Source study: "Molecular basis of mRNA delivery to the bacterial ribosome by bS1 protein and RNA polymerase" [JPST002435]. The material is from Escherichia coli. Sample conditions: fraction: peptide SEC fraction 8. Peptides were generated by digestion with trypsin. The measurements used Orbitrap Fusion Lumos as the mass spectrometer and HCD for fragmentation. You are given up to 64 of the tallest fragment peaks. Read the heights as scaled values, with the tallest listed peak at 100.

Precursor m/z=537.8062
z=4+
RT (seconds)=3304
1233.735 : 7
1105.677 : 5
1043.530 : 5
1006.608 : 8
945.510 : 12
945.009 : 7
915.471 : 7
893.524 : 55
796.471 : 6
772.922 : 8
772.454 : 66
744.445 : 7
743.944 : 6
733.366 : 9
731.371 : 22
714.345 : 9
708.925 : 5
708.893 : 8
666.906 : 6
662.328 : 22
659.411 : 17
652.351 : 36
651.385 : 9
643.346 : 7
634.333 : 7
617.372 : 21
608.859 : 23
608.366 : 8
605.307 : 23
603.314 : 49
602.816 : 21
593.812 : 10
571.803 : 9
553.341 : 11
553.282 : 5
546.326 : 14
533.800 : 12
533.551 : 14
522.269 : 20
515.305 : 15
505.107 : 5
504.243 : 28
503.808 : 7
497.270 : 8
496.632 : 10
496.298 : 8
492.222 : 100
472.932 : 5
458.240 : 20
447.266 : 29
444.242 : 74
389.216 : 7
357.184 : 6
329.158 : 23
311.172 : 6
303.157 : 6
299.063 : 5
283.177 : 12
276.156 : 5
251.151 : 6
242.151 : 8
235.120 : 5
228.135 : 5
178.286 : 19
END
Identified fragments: 546.326 = y5, 659.411 = y6, 796.471 = y7, 893.524 = y8, 447.266 = y8²⁺, 1006.608 = y9, 503.808 = y9²⁺, 1105.677 = y10, 553.341 = y10²⁺, 1233.735 = y11, 617.372 = y11²⁺, 666.906 = y12²⁺, 743.944 = y14²⁺, 496.298 = y14³⁺, 772.454 = y15²⁺, 515.305 = y15³⁺, 329.158 = b3, 492.222 = b4, 605.307 = b5, 303.157 = b5²⁺, 662.328 = b6, 733.366 = b7, 915.471 = b9, 458.240 = b9²⁺, 1043.530 = b10, 522.269 = b10²⁺, 571.803 = b11²⁺, 497.270 = b14³⁺, 945.009 = b18²⁺, 608.366 = y11-H2O²⁺, 608.859 = y11-NH3²⁺, 634.333 = a6, 533.551 = p-NH3⁴⁺, 228.135 = VQ internal, 235.120 = PH internal, 242.151 = LGA internal, 251.151 = HI internal, 311.172 = T(-h2o)VQ internal, 496.632 = y14³⁺ isotope, 533.800 = p-NH3⁴⁺ isotope, 744.445 = y14²⁺ isotope, 945.510 = b18²⁺ isotope
Sequence: RGDYLGAT(-h2o)VQVIPHITNAIK
Reliability: 0.90
PTMs: dehydration on T8 | Elemental formula: C97H158N28O27 | Bond coverage: 14 of 19 | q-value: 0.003 | Species: Escherichia coli | Neutral mass: 2147.196 Da | Residues the ladder does not order: R1-D3, T16-A18, I19-K20